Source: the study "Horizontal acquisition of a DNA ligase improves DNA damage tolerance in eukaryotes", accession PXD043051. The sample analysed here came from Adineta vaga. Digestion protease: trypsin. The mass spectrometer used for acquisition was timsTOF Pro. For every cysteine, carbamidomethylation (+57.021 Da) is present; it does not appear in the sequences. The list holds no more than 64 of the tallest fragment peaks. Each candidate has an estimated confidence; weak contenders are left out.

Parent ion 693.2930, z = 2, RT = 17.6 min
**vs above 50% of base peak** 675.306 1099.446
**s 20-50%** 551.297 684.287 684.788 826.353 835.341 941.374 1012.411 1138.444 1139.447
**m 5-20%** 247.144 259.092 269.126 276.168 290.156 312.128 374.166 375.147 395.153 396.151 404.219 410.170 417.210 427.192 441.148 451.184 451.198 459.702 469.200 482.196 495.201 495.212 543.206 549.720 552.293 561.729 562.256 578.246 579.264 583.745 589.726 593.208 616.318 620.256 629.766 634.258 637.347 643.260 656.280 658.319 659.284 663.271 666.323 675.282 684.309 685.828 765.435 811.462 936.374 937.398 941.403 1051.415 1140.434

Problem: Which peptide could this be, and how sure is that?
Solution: GAGTSADCDFQTR, probability 99%

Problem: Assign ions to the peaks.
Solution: y9 at 1099.45 | y7 at 941.37 | y6 at 826.35 | precursor-NH3++ at 684.79 | y8 at 1012.41 | precursor-H2O++ at 684.29 | y4 at 551.30 | y5 at 666.32 | b6-H2O at 427.19 | b5 at 374.17 | y11-H2O++ at 620.26 | y2 at 276.17 | y3 at 404.22 | y12-NH3++ at 656.28 | b4-H2O at 269.13

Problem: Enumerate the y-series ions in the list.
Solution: y2, y3, y4, y5, y6, y7, y8 and y9.